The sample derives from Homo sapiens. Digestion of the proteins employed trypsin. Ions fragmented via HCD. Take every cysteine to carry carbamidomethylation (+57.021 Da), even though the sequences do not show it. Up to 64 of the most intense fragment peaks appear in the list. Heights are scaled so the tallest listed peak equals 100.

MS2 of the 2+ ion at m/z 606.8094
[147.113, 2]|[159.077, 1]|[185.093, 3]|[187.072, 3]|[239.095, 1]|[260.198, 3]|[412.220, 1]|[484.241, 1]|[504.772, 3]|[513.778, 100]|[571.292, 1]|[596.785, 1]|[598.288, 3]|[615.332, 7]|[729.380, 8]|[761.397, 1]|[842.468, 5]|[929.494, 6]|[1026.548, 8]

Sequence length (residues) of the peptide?
The peptide has 11 residues.

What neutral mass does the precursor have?
1211.604 Da, which is the difference m/z − 1.00728 multiplied by 2.

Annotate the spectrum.
147.113 is y1 +K; 260.198 is y2 +L; 615.332 is y5 +PEQ(deam); 729.380 is y6 +N; 842.468 is y7 +L; 929.494 is y8 +S; 1026.548 is y9 +P; 513.778 is y9^2+; 571.292 is y10^2+ +D; 187.072 is b2 +AD; 484.241 is b5 +PSL; 598.288 is b6 +N; 504.772 is y9-H2O^2+; 159.077 is a2; 185.093 is int(PS); 412.220 is int(PSLN)

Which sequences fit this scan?
ADPSLNPEQ(deam)LK
Confidence: confident
Other contenders: none close

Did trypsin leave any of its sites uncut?
No missed cleavages.

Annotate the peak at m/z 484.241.
You are looking at b5 at m/z 484.241, which corresponds to the first 5 residues (ADPSL), charge 1+.